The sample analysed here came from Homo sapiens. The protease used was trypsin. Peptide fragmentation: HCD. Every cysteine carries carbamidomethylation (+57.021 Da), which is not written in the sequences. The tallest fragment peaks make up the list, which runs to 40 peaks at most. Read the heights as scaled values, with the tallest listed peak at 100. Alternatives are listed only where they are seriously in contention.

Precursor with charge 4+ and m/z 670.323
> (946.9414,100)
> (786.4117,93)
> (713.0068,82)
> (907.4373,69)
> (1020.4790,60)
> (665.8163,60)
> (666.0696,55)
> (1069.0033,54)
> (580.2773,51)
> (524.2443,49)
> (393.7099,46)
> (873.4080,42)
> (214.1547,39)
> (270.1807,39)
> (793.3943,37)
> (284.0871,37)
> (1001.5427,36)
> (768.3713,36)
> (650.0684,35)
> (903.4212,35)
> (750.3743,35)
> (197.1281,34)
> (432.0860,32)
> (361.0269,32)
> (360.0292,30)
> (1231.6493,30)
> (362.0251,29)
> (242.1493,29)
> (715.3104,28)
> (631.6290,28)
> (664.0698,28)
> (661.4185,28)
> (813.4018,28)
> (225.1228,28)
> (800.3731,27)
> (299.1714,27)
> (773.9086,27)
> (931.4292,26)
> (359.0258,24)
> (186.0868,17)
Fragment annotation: 786.4117 = y(6), 393.7099 = y(6)++, 1001.5427 = y(8) +SK, 1231.6493 = y(10) +MV, 750.3743 = y(12)++ +HM, 873.4080 = y(14)++ +DM, 1020.4790 = y(16)++ +FF, 1069.0033 = y(17)++ +P, 713.0068 = y(17)+++, 242.1493 = b(2) +QL, 299.1714 = b(3) +G, 225.1228 = b(2)-NH3, 524.2443 = b(5)-H2O, 768.3713 = b(7)-H2O, 715.3104 = b(12)-H2O++, 214.1547 = a(2), 665.8163 = prec-H2O++++, 666.0696 = prec-NH3++++, 186.0868 = internal-GQ
Candidates:
1. QLGQDPFFDMHMMVSKPEQWVK, fairly confident
Mods: none | Monoisotopic mass: 2677.2491 Da | Bonds covered: 9 of 21 | Precursor neutral mass: 2677.263 Da | Order taken from the database: Q1-L2, Q4-D5, D9-M10, H11-M12, M13-V14, S15-K16, P17-K22